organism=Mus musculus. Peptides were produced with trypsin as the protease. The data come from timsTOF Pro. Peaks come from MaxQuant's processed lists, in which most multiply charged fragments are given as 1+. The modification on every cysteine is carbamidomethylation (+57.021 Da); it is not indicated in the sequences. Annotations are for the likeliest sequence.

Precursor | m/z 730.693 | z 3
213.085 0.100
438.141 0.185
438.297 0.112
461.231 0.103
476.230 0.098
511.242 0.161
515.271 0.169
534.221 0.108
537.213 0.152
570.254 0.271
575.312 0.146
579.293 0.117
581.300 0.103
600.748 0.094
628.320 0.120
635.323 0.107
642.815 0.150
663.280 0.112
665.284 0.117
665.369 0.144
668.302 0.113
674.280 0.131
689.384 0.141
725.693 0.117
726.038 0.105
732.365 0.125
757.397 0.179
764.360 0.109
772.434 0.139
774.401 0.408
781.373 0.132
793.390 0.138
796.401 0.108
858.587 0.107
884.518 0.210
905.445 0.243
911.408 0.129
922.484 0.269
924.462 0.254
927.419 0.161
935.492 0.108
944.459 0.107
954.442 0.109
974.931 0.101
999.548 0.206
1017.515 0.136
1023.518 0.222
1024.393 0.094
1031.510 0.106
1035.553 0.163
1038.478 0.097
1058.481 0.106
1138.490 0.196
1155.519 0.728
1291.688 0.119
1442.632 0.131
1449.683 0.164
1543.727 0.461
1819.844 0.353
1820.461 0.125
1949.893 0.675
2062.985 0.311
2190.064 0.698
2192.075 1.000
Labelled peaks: none
What it could be: unassigned
Observed mass: 2189.057 Da